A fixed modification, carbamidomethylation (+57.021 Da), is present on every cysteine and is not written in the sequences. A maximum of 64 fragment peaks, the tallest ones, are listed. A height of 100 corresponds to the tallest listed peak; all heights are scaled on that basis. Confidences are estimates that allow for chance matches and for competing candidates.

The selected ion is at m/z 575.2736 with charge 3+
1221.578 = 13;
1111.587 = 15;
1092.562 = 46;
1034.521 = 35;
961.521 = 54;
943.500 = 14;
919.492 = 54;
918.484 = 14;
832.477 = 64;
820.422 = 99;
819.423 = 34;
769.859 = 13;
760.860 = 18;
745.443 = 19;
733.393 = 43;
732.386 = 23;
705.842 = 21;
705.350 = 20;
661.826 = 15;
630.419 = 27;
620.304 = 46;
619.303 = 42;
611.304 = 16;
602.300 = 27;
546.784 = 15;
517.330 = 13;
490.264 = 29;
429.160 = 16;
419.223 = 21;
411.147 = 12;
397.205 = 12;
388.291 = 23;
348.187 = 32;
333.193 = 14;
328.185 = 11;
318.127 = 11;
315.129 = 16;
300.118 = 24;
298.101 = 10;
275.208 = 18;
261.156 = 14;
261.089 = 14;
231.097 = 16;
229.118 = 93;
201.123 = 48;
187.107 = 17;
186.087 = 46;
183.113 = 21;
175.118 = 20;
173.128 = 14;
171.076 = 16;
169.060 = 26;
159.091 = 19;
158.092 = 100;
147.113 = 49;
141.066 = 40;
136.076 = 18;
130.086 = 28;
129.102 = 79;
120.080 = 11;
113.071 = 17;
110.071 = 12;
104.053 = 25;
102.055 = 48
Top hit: NAESTEMESDLELKK
Posterior probability: 0.99
Modified residues: none; Calculated monoisotopic mass: 1722.7982 Da; Explained intensity: 47%; Bond coverage: 13 of 14; Order taken from the database: N1-A2
Peak identities:
* 158.092 = a_2
* 129.102 = y_1-H2O
* 832.477 = y_7
* 961.521 = y_8
* 147.113 = y_1
* 102.055 = immonium E
* 1092.562 = y_9
* 186.087 = b_2
* 130.086 = y_1-NH3
* 630.419 = y_5
* 602.300 = y_10-H2O^2+
* 169.060 = b_2-NH3
* 104.053 = immonium M
* 300.118 = internal EST-H2O
* 388.291 = y_3
* 705.350 = y_12^2+
* 745.443 = y_6
* 760.860 = y_13-H2O^2+
* 275.208 = y_2
* 315.129 = b_3
* 611.304 = y_10^2+
* 546.784 = y_9^2+
* 661.826 = y_11^2+
* 943.500 = y_8-H2O
* 517.330 = y_4
* 769.859 = y_13^2+
* 318.127 = internal EST
* 298.101 = b_3-NH3

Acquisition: Sample source (organism): Homo sapiens. Conditions of this sample: material: ejaculated spermatozoa. The protease here was trypsin. Tandem mass spectra were obtained by HCD.